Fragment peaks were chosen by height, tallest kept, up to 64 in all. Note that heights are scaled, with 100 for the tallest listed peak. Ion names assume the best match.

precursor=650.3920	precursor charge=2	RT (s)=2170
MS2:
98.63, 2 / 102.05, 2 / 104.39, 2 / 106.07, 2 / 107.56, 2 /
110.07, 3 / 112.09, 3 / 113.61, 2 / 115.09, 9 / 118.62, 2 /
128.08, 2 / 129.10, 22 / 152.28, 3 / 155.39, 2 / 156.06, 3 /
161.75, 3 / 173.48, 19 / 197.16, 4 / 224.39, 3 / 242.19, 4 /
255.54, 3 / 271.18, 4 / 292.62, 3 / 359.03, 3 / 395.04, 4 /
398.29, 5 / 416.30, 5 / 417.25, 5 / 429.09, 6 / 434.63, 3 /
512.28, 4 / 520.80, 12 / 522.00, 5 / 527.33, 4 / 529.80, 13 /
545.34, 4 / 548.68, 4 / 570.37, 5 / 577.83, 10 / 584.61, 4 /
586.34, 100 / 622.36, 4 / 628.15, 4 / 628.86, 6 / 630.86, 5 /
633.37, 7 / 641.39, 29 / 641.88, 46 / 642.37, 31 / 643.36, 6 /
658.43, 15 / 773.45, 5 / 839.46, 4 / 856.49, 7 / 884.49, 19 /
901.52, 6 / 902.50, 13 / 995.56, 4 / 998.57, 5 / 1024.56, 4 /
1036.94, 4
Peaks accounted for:
ion	m/z
y3+	416.30
y4+	545.34
y5+	658.43
y6+	773.45
y7+	902.50
y8++	529.80
y9++	586.34
b2+	242.19
b3+	398.29
b4+	527.33
b7+	884.49
b8++	520.80
y1-H2O+	129.10
y9-NH3++	577.83
b8-NH3++	512.28
a7+	856.49
parent-H2O++	641.39
parent-NH3++	641.88
immonium E	102.05
immonium R-NH3	112.09
Rank 1: KLREDLERLK
Estimated probability: 0.99
Modifications: none | Chemical formula: C56H102N18O17 | Monoisotopic mass: 1298.7670 Da | Error: +1.9 ppm | From protein: Small ribosomal subunit protein uS13 (RPS18, P62269) | Protein positions: 106-115 | Neutral mass: 1298.769 Da | Order not fixed by the main ion series: L9-K10

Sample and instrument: Origin (species): Homo sapiens. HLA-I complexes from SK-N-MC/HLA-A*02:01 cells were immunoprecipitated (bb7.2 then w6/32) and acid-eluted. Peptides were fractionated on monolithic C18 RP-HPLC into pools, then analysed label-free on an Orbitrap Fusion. Which protease was used? None; the peptides were measured undigested. MS2 spectra: HCD, acquired on Orbitrap Fusion.